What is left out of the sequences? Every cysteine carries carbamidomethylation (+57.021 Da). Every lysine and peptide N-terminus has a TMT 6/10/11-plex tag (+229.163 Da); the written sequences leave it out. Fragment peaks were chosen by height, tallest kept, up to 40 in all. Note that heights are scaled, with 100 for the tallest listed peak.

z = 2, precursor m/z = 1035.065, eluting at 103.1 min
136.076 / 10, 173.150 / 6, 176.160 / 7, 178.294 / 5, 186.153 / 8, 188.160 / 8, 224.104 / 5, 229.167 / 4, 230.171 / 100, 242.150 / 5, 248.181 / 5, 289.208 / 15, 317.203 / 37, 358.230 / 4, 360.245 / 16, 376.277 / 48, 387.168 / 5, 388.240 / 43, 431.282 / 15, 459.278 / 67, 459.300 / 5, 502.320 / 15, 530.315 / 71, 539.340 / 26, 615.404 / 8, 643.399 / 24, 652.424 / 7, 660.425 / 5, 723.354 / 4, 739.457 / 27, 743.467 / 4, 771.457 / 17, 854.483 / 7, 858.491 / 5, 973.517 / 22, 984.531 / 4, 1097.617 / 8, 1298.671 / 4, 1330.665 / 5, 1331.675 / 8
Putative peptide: SAAALQSDLEDSLYK (0.99)
Molecular formula: C85[13C]8H151N19[15N]2O31; Matched intensity: 88%; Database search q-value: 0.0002; Taxon: Mus musculus; Residues whose order the peaks leave open: L9-E10
Matched peaks:
m/z 230.171: tag ion
m/z 530.315: b4
m/z 459.278: b3
m/z 376.277: y1
m/z 388.240: b2
m/z 317.203: b1
m/z 739.457: y4
m/z 539.340: y2
m/z 643.399: b5
m/z 973.517: b8
m/z 771.457: b6
m/z 360.245: a2
m/z 502.320: a4
m/z 431.282: a3
m/z 289.208: a1
m/z 136.076: imm. Y
m/z 615.404: a5
m/z 1331.675: b11 M+1
m/z 854.483: y5
m/z 652.424: y3
m/z 858.491: b7
m/z 1330.665: b11
m/z 242.150: internal LQ
m/z 1298.671: y9
m/z 743.467: a6

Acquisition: The sample was obtained from Mus musculus. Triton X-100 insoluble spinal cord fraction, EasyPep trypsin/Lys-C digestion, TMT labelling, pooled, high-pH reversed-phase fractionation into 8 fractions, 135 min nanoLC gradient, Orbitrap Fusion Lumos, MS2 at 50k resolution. The sample: material: spinal cord, Triton X-100 insoluble fraction; extract: 0.5% Triton X-100 insoluble fraction. The protease used was trypsin. Measured on Orbitrap Fusion Lumos.